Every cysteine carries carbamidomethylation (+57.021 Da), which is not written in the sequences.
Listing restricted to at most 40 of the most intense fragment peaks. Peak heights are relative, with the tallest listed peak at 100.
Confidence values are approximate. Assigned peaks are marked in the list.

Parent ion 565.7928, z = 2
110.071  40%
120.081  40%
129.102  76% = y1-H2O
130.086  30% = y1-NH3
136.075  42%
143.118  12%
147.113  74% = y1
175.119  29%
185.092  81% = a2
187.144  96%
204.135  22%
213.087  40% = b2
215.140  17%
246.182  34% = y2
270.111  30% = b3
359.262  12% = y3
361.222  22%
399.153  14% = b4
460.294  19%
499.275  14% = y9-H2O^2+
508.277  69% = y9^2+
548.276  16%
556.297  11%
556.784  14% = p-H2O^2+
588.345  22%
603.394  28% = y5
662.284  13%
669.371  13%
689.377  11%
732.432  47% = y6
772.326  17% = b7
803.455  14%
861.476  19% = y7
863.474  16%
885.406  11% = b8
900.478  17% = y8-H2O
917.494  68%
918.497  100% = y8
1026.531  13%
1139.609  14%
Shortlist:
* DPGEEMLIVK	high, 99%
Theoretical neutral mass: 1129.5689 Da | Precursor mass error: +1.9 ppm | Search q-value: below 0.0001 | Precursor neutral mass: 1129.571 Da

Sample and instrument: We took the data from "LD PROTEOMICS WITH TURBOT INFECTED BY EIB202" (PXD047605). Organism of origin: Scophthalmus maximus. Conditions of this sample: material: liver lipid droplets; time: 48 hours post-injection; treatment: PBS injection (control). Proteins were cut into peptides with trypsin. Instrument used: Q Exactive HF. Fragmentation used: HCD.